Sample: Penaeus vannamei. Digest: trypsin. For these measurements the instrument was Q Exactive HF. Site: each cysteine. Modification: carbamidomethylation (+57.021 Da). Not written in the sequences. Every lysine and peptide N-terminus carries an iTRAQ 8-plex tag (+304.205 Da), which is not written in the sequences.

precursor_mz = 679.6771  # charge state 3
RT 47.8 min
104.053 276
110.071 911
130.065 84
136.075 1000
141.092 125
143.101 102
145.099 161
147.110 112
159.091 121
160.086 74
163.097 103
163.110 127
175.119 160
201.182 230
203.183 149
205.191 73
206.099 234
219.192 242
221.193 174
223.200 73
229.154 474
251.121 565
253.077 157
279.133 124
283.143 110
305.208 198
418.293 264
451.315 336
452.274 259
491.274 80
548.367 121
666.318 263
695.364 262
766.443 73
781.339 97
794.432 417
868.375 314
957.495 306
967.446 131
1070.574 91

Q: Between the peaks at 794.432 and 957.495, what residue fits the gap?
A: The gap equals 163.063 and corresponds to tyrosine (Y), which has a residue mass of 163.063.

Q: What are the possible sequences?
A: GEFGVYLVSDGSSRPY
Probability: 0.99

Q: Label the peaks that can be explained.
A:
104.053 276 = ?
110.071 911 = ?
130.065 84 = ?
136.075 1000 = immonium Y
141.092 125 = ?
143.101 102 = ?
145.099 161 = ?
147.110 112 = ?
159.091 121 = ?
160.086 74 = ?
163.097 103 = ?
163.110 127 = ?
175.119 160 = ?
201.182 230 = ?
203.183 149 = ?
205.191 73 = ?
206.099 234 = ?
219.192 242 = ?
221.193 174 = ?
223.200 73 = ?
229.154 474 = ?
251.121 565 = ?
253.077 157 = ?
279.133 124 = y(2)
283.143 110 = ?
305.208 198 = ?
418.293 264 = ?
451.315 336 = ?
452.274 259 = ?
491.274 80 = b(2)
548.367 121 = ?
666.318 263 = y(6)
695.364 262 = b(4)
766.443 73 = ?
781.339 97 = y(7)
794.432 417 = b(5)
868.375 314 = y(8)
957.495 306 = b(6)
967.446 131 = y(9)
1070.574 91 = b(7)

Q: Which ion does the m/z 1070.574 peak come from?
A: The peak at m/z 1070.574 comes from b(7), that is, the first 7 residues (GEFGVYL), charge 1+.

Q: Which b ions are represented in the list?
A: b2, b4, b5, b6 and b7.